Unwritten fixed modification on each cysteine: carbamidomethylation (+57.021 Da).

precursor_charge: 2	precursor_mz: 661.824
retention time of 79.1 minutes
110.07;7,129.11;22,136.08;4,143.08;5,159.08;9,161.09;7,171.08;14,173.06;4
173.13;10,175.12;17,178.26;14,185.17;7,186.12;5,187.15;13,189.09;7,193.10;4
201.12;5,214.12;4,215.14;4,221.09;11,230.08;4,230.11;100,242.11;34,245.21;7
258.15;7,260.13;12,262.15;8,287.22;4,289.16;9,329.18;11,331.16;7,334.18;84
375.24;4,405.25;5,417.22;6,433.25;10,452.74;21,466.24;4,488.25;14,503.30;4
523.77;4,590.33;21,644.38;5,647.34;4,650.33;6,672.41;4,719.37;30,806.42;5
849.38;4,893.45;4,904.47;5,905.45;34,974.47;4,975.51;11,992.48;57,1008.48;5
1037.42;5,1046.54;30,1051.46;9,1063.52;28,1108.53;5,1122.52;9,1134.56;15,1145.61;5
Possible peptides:
#1 STAASWESQISR (prob. 0.99)
Modified residues: none; Explained intensity: 50%; Backbone bonds with an ion: 10 of 11; Protein match: Cell division protein (ftsX, Q2K3N5); Location: 43-54; Observed mass: 1321.633 Da; Residues the ladder does not order: S1-T2
Matched peaks: [(161.09, "a2"), (171.08, "b2-H2O"), (175.12, "y1"), (189.09, "b2"), (230.11, "internal AAS"), (242.11, "b3-H2O"), (260.13, "b3"), (262.15, "y2"), (329.18, "internal SQI"), (331.16, "b4"), (375.24, "y3"), (503.30, "y4"), (590.33, "y5"), (719.37, "y6"), (905.45, "y7"), (974.47, "y8-H2O"), (992.48, "y8"), (1063.52, "y9"), (1134.56, "y10")]

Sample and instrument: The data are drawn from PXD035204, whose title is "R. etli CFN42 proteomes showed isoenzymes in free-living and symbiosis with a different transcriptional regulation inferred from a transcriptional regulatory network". The sample comes from Rhizobium etli CFN 42. Comparative proteomics of Rhizobium etli CFN42 grown free-living for 6 h in ammonium-succinate minimal medium versus bacteroids isolated from Phaseolus vulgaris nodules at 18 days post-inoculation. Protein profiles were used to identify condition-specific isoenzymes and to infer transcriptional regulatory networks for each state. Sample details: strain: CFN42; material: bacteroids from root nodules; setting: symbiosis with Phaseolus vulgaris; time: 18 days post-inoculation. Cleavage enzyme: trypsin. Acquired on LTQ with HCD.